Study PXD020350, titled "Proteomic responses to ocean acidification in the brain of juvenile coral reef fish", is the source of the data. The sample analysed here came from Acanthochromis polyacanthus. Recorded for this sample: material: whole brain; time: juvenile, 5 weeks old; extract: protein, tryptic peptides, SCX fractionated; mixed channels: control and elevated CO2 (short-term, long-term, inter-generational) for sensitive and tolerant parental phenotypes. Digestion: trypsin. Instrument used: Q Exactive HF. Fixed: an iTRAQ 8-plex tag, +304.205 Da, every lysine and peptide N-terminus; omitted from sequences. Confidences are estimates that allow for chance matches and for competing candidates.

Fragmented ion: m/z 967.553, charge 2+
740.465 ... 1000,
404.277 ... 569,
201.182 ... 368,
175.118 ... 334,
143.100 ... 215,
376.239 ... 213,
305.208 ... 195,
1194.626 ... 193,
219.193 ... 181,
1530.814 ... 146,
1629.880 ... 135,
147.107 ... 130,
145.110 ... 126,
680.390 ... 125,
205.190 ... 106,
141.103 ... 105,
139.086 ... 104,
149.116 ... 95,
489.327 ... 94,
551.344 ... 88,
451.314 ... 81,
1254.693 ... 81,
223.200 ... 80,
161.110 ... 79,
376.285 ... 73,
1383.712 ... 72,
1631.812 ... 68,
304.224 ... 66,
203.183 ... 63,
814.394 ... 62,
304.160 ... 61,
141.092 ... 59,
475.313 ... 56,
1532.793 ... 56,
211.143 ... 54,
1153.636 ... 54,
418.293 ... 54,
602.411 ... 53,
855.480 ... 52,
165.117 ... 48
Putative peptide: VFETGQIDPILIER - 90%
Share of listed intensity explained: 52%; Order taken from the database: G5-I7, P9-I12
Interpreted peaks:
740.465 ... 1000 (y6),
404.277 ... 569 (b1),
201.182 ... 368 (?),
175.118 ... 334 (y1),
143.100 ... 215 (?),
376.239 ... 213 (?),
305.208 ... 195 (tag ion),
1194.626 ... 193 (b8),
219.193 ... 181 (?),
1530.814 ... 146 (y13),
1629.880 ... 135 (?),
147.107 ... 130 (?),
145.110 ... 126 (?),
680.390 ... 125 (b3),
205.190 ... 106 (?),
141.103 ... 105 (?),
139.086 ... 104 (?),
149.116 ... 95 (?),
489.327 ... 94 (?),
551.344 ... 88 (b2),
451.314 ... 81 (?),
1254.693 ... 81 (y11),
223.200 ... 80 (?),
161.110 ... 79 (?),
376.285 ... 73 (a1),
1383.712 ... 72 (?),
1631.812 ... 68 (?),
304.224 ... 66 (?),
203.183 ... 63 (?),
814.394 ... 62 (?),
304.160 ... 61 (y2),
141.092 ... 59 (?),
475.313 ... 56 (?),
1532.793 ... 56 (?),
211.143 ... 54 (int PI),
1153.636 ... 54 (y10),
418.293 ... 54 (?),
602.411 ... 53 (?),
855.480 ... 52 (y7),
165.117 ... 48 (?)